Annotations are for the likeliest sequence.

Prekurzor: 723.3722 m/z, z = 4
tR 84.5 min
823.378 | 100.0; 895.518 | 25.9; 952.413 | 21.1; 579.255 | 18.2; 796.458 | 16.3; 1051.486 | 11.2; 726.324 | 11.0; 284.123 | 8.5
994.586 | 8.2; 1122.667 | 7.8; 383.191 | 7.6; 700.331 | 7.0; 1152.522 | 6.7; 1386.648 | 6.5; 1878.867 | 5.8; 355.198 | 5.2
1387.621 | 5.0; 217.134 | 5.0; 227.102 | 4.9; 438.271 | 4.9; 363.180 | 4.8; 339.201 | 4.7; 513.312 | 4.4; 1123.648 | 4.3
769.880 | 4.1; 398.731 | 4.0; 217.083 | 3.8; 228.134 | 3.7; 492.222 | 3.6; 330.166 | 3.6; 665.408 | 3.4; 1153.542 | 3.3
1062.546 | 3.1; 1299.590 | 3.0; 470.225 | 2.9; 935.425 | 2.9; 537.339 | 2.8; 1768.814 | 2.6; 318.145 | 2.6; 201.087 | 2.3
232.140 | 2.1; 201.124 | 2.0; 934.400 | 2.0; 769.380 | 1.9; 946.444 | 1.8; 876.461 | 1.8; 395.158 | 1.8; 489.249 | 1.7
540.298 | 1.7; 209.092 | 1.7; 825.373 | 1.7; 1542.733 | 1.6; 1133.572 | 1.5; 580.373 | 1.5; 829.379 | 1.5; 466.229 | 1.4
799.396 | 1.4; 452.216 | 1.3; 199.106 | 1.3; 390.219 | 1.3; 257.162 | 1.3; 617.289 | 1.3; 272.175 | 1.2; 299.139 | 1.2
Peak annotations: 232.140 = y2 +GR, 363.180 = y3 +M, 492.222 = y4 +E, 579.255 = y5 +S, 726.324 = y6 +F, 823.378 = y7 +P, 952.413 = y8 +E, 1051.486 = y9 +V, 1152.522 = y10 +T, 1299.590 = y11 +F, 1386.648 = y12 +S, 1542.733 = y14 +GV, 1768.814 = y16 +PE, 217.083 = b2 +TD, 330.166 = b3 +L, 796.458 = b7, 398.731 = b7++, 895.518 = b8 +V, 994.586 = b9 +V, 1122.667 = b10 +Q, 934.400 = y8-H2O, 1878.867 = y17-H2O, 390.219 = b7-NH3++, 199.106 = internal-PE-CO, 201.124 = internal-TV, 209.092 = internal-PE-H2O, 227.102 = internal-PE, 228.134 = internal-QV, 284.123 = internal-PEG, 339.201 = internal-PLQ, 383.191 = internal-PEGV, 438.271 = internal-PLQV, 470.225 = internal-PEGVS, 537.339 = internal-PLQVV, 617.289 = internal-PEGVSF
Plausible peptides:
1. TDLKPLQVVQPEGVSFTVEPFSEMGR (confidence 99%)
Explained intensity: 80%; Bonds covered: 18 of 25; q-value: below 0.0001; Neutral mass: 2889.460 Da

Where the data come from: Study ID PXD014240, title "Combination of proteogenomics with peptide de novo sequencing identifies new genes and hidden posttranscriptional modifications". The origin of the sample is Sordaria macrospora. The sample: strain: R19027 (wild type); genotype: wild type; genome: PRJNA391581; material: mycelium; time: 7 days; medium: BMM liquid medium; method: trypsin digestion, pH 8. Proteolysis was carried out with trypsin.